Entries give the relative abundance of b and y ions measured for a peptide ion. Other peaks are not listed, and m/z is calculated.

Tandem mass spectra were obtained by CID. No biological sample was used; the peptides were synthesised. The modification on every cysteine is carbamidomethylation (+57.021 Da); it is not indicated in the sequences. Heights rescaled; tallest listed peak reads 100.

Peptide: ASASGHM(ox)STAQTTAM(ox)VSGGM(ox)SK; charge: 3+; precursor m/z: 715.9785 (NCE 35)
* 230.114 = 1 (b3)
* 234.145 = 4 (y2)
* 256.117 = 1 (b6²⁺)
* 291.631 = 1 (y6²⁺)
* 317.146 = 1 (b4)
* 341.165 = 1 (y7²⁺)
* 373.150 = 1 (b8²⁺)
* 374.167 = 1 (b5)
* 381.180 = 3 (y3)
* 414.683 = 6 (y8²⁺)
* 423.674 = 1 (b9²⁺)
* 438.202 = 9 (y4)
* 450.202 = 9 (y9²⁺)
* 459.193 = 2 (b10²⁺)
* 495.223 = 96 (y5)
* 500.726 = 11 (y10²⁺)
* 511.226 = 3 (b6)
* 523.222 = 11 (b11²⁺)
* 551.249 = 21 (y11²⁺)
* 573.746 = 18 (b12²⁺)
* 582.255 = 96 (y6)
* 615.279 = 55 (y12²⁺)
* 624.270 = 14 (b13²⁺)
* 650.797 = 52 (y13²⁺)
* 658.261 = 8 (b7)
* 659.788 = 23 (b14²⁺)
* 681.324 = 47 (y7)
* 701.321 = 6 (y14²⁺)
* 733.306 = 32 (b15²⁺)
* 745.293 = 2 (b8)
* 782.840 = 64 (b16²⁺)
* 818.355 = 14 (y16²⁺)
* 826.356 = 100 (b17²⁺)
* 828.359 = 52 (y8)
* 846.341 = 13 (b9)
* 854.867 = 6 (b18²⁺)
* 883.378 = 4 (b19²⁺)
* 899.396 = 54 (y9)
* 915.395 = 3 (y18²⁺)
* 917.378 = 16 (b10)
* 956.895 = 21 (b20²⁺)
* 994.430 = 3 (y20²⁺)
* 1000.411 = 40 (b21²⁺)
* 1000.444 = 40 (y10)
* 1037.946 = 1 (y21²⁺)
* 1045.437 = 15 (b11)
* 1101.491 = 15 (y11)
* 1146.484 = 7 (b12)
* 1229.550 = 4 (y12)
* 1247.532 = 3 (b13)
* 1300.587 = 1 (y13)
* 1318.569 = 4 (b14)
* 1401.635 = 1 (y14)
* 1465.605 = 1 (b15)
* 1564.673 = 1 (b16)

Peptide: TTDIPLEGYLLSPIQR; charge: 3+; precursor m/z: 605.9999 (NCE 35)
* 175.119 = 3 (y1)
* 203.103 = 2 (b2)
* 257.161 = 10 (y4²⁺)
* 300.677 = 9 (y5²⁺)
* 303.178 = 5 (y2)
* 318.130 = 8 (b3)
* 357.219 = 8 (y6²⁺)
* 413.761 = 8 (y7²⁺)
* 416.262 = 7 (y3)
* 431.214 = 25 (b4)
* 495.293 = 3 (y8²⁺)
* 513.314 = 55 (y4)
* 528.266 = 5 (b5)
* 588.325 = 74 (y10²⁺)
* 600.346 = 100 (y5)
* 641.350 = 3 (b6)
* 693.393 = 25 (y12²⁺)
* 713.430 = 42 (y6)
* 770.393 = 8 (b7)
* 807.448 = 6 (y14²⁺)
* 826.515 = 7 (y7)
* 827.415 = 12 (b8)
* 857.972 = 4 (y15²⁺)
* 990.478 = 15 (b9)
* 1046.599 = 1 (y9)
* 1103.562 = 24 (b10)
* 1216.646 = 3 (b11)
* 1303.678 = 1 (b12)
* 1385.779 = 1 (y12)

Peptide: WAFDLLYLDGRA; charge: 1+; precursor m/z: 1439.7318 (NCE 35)
* 405.192 = 1 (b3)
* 418.204 = 1 (y4)
* 520.219 = 1 (b4)
* 531.289 = 1 (y5)
* 633.303 = 1 (b5)
* 694.352 = 1 (y6)
* 746.387 = 4 (b6)
* 807.436 = 3 (y7)
* 909.451 = 3 (b7)
* 920.520 = 100 (y8)
* 1022.535 = 2 (b8)
* 1035.547 = 5 (y9)
* 1137.562 = 2 (b9)
* 1182.615 = 7 (y10)
* 1194.583 = 1 (b10)
* 1253.652 = 1 (y11)
* 1350.684 = 21 (b11)

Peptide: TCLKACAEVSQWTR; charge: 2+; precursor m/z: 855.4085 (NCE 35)
* 262.086 = 9 (b2)
* 276.167 = 1 (y2)
* 375.170 = 12 (b3)
* 403.188 = 3 (b7²⁺)
* 453.227 = 5 (y7²⁺)
* 462.246 = 23 (y3)
* 503.265 = 9 (b4)
* 517.244 = 10 (b9²⁺)
* 574.302 = 22 (b5)
* 590.305 = 11 (y4)
* 604.280 = 2 (y10²⁺)
* 624.789 = 5 (b11²⁺)
* 668.327 = 25 (y11²⁺)
* 677.337 = 45 (y5)
* 717.829 = 8 (b12²⁺)
* 724.869 = 39 (y12²⁺)
* 734.332 = 39 (b6)
* 768.353 = 10 (b13²⁺)
* 776.405 = 25 (y6)
* 805.370 = 25 (b7)
* 905.448 = 23 (y7)
* 934.412 = 12 (b8)
* 976.485 = 28 (y8)
* 1033.480 = 25 (b9)
* 1120.513 = 9 (b10)
* 1136.515 = 68 (y9)
* 1207.552 = 100 (y10)
* 1248.571 = 9 (b11)
* 1335.647 = 22 (y11)
* 1434.650 = 5 (b12)
* 1448.731 = 9 (y12)
* 1535.698 = 13 (b13)

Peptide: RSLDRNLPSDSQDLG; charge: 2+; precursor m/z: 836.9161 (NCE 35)
* 244.140 = 1 (b2)
* 304.150 = 1 (y3)
* 357.224 = 1 (b3)
* 428.243 = 1 (b7²⁺)
* 432.209 = 1 (y4)
* 472.251 = 19 (b4)
* 476.770 = 1 (b8²⁺)
* 519.241 = 1 (y5)
* 520.286 = 2 (b9²⁺)
* 577.799 = 95 (b10²⁺)
* 601.294 = 1 (y11²⁺)
* 621.315 = 1 (b11²⁺)
* 628.353 = 2 (b5)
* 634.268 = 1 (y6)
* 658.807 = 1 (y12²⁺)
* 685.345 = 3 (b12²⁺)
* 715.350 = 1 (y13²⁺)
* 721.300 = 1 (y7)
* 742.858 = 100 (b13²⁺)
* 799.400 = 6 (b14²⁺)
* 818.353 = 12 (y8)
* 855.480 = 3 (b7)
* 931.437 = 2 (y9)
* 952.532 = 1 (b8)
* 1039.564 = 1 (b9)
* 1045.480 = 1 (y10)
* 1154.591 = 2 (b10)
* 1201.581 = 20 (y11)
* 1241.623 = 1 (b11)
* 1316.608 = 1 (y12)
* 1429.692 = 1 (y13)
* 1516.724 = 1 (y14)

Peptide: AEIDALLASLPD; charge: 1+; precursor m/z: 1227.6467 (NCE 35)
* 431.214 = 1 (y4)
* 500.235 = 1 (b5)
* 502.251 = 1 (y5)
* 613.319 = 4 (b6)
* 615.335 = 1 (y6)
* 726.403 = 12 (b7)
* 797.440 = 48 (b8)
* 799.456 = 1 (y8)
* 884.472 = 38 (b9)
* 914.483 = 1 (y9)
* 997.556 = 100 (b10)
* 1027.567 = 1 (y10)
* 1094.609 = 8 (b11)
* 1156.610 = 1 (y11)

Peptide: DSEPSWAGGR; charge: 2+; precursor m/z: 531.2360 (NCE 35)
* 175.119 = 2 (y1)
* 203.066 = 3 (b2)
* 232.140 = 1 (y2)
* 289.162 = 9 (y3)
* 317.159 = 1 (y6²⁺)
* 332.109 = 14 (b3)
* 360.199 = 16 (y4)
* 365.685 = 33 (y7²⁺)
* 429.162 = 1 (b4)
* 430.206 = 13 (y8²⁺)
* 473.723 = 1 (y9²⁺)
* 516.194 = 2 (b5)
* 546.278 = 4 (y5)
* 633.310 = 3 (y6)
* 702.273 = 7 (b6)
* 730.363 = 100 (y7)
* 773.310 = 5 (b7)
* 830.332 = 1 (b8)
* 859.406 = 4 (y8)
* 887.353 = 1 (b9)
* 946.438 = 1 (y9)

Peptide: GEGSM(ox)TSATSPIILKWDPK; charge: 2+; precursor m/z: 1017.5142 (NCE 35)
* 331.125 = 1 (b4)
* 359.193 = 1 (y3)
* 478.160 = 1 (b5)
* 545.272 = 4 (y4)
* 555.340 = 1 (y9²⁺)
* 579.208 = 1 (b6)
* 649.379 = 1 (y11²⁺)
* 666.240 = 2 (b7)
* 673.367 = 6 (y5)
* 728.414 = 1 (y13²⁺)
* 737.277 = 1 (b8)
* 745.382 = 1 (b15²⁺)
* 786.451 = 8 (y6)
* 838.325 = 2 (b9)
* 838.422 = 2 (b16²⁺)
* 852.455 = 2 (y15²⁺)
* 895.935 = 12 (b17²⁺)
* 895.971 = 12 (y16²⁺)
* 899.535 = 6 (y7)
* 924.482 = 8 (y17²⁺)
* 925.357 = 6 (b10)
* 944.461 = 2 (b18²⁺)
* 1022.410 = 1 (b11)
* 1109.672 = 10 (y9)
* 1135.494 = 2 (b12)
* 1196.704 = 9 (y10)
* 1248.578 = 3 (b13)
* 1297.751 = 9 (y11)
* 1361.662 = 4 (b14)
* 1368.789 = 6 (y12)
* 1455.821 = 6 (y13)
* 1489.757 = 3 (b15)
* 1556.868 = 3 (y14)
* 1675.836 = 2 (b16)
* 1703.904 = 1 (y15)
* 1790.863 = 100 (b17)
* 1790.936 = 100 (y16)

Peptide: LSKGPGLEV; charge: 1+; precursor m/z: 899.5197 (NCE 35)
* 329.218 = 1 (b3)
* 360.213 = 1 (y3)
* 386.240 = 1 (b4)
* 417.234 = 1 (y4)
* 483.293 = 1 (b5)
* 514.287 = 60 (y5)
* 540.314 = 11 (b6)
* 571.309 = 100 (y6)
* 653.398 = 50 (b7)
* 699.404 = 92 (y7)
* 782.441 = 62 (b8)
* 786.436 = 11 (y8)